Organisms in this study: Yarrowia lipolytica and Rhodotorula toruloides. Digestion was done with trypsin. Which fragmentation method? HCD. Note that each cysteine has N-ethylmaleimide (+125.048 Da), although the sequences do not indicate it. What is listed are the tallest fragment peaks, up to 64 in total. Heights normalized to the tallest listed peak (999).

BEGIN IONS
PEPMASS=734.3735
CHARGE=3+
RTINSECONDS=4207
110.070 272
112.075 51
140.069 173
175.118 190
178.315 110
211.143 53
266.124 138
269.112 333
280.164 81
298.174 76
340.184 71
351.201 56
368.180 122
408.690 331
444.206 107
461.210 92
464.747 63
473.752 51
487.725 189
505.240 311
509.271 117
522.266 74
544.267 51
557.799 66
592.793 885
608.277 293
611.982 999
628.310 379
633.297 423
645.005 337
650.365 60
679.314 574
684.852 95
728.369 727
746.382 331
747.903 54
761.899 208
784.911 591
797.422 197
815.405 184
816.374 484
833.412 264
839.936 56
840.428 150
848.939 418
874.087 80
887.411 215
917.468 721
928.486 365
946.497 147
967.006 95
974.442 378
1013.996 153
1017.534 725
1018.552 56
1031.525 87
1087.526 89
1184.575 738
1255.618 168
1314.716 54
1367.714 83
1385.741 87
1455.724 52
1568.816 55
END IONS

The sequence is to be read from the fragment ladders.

Precursor record: m/z 734.3735 | charge 3+ | neutral mass 2200.099 Da.

Stepping through the y ions from the C-terminus, beginning from water plus a proton (19.018):
y1 175.118: +156.100 = R
y? 461.210: +286.092 = a stretch of undetermined residues
y? 608.277: +147.067 = F
y? 679.314: +71.037 = A
y? 816.374: +137.060 = H
y? 887.411: +71.037 = A
y? 974.442: +87.031 = S
y? 1087.526: +113.084 = L/I
y? 1184.575: +97.049 = P
y? 1255.618: +71.043 = A
y? 1455.724: +200.106 = a gap that could be L/I + S, or T + V
y? 1568.816: +113.092 = L/I
From: last y ion; to: whole peptide (MH+); difference: 632.29 = a stretch of undetermined residues

In the b series, reading runs from the N-terminus and begins at a proton (1.007):
b1 140.069: +139.062 = P with the terminal +42.01
b2 269.112: +129.043 = E
b3 368.180: +99.068 = V
b4 505.240: +137.060 = H
b5 633.297: +128.057 = Q
b6 746.382: +113.085 = L/I
b7 833.412: +87.030 = S
b8 946.497: +113.085 = L/I
b9 1017.534: +71.037 = A
b? 1385.741: +368.207 = a stretch of undetermined residues

That gives (+42.01)-PEVHQLSLAPLSAHAF[286.092]R; these steps do not settle the rest. L stands for leucine or isoleucine, which have the same mass.

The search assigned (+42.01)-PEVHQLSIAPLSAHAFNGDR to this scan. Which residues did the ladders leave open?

286.092: NGD, 286.091 by calculation
The whole peptide comes to 2200.103 Da, against 2200.099 measured.

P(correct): 99%
Fragment matches:
110.070 → Imm-H
112.075 → a1
140.069 → b1
175.118 → y1
211.143 → int PL
266.124 → int HQ
269.112 → b2
280.164 → int PLS-18
298.174 → int PLS
340.184 → a3
368.180 → b3
408.690 → y7^2
444.206 → y8^2
461.210 → y4
464.747 → b8-18^2
473.752 → b8^2
487.725 → y9^2
505.240 → b4
509.271 → b9^2
544.267 → y10^2
557.799 → b10^2
592.793 → y11^2
608.277 → y5
611.982 → y17^3
628.310 → y12^2
633.297 → b5
645.005 → y18^3
679.314 → y6
684.852 → y13^2
728.369 → y14^2
746.382 → b6
761.899 → b14^2
784.911 → y15^2
797.422 → b15^2
815.405 → b7-18
816.374 → y7
833.412 → b7
839.936 → y16-18^2
840.428 → y16-17^2
848.939 → y16^2
887.411 → y8
917.468 → y17^2
928.486 → b8-18
946.497 → b8
967.006 → y18^2
974.442 → y9
1013.996 → b19^2
1017.534 → b9
1031.525 → y19^2
1087.526 → y10
1184.575 → y11
1255.618 → y12
1385.741 → b13
1455.724 → y14
1568.816 → y15